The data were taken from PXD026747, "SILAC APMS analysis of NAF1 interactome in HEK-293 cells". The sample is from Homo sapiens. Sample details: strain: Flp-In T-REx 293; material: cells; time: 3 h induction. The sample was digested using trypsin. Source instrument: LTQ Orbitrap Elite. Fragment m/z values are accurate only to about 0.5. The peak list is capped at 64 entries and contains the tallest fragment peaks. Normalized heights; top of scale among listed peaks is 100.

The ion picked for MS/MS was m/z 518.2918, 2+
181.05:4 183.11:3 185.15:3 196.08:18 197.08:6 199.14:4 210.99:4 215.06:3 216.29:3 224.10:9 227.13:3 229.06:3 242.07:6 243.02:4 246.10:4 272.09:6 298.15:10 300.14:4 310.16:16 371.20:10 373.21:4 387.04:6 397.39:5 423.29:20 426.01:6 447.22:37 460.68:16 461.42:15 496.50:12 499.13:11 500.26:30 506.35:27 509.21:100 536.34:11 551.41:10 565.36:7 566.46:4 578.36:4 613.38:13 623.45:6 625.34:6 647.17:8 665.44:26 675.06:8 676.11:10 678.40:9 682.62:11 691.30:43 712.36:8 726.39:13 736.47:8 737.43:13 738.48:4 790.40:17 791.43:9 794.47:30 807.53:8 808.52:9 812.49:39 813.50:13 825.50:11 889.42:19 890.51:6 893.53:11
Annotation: 181.05 y1; 310.16 y2; 423.29 y3; 536.34 y4; 665.44 y5; 794.47 y6; 893.53 y7; 447.22 y7^2+; 242.07 b3; 371.20 b4; 500.26 b5; 613.38 b6; 726.39 b7; 224.10 b3-H2O; 509.21 precursor-H2O^2+
Likeliest peptide: AAVEELLER[+6.0201]
Posterior probability: 0.99
PTMs: a heavy SILAC label on R9; Calculated monoisotopic mass: 1034.5704 Da; Precursor mass error: -1.3 ppm; Backbone bonds with an ion: 7 of 8; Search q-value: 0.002; Species: Homo sapiens; Order not shown by the fragments: none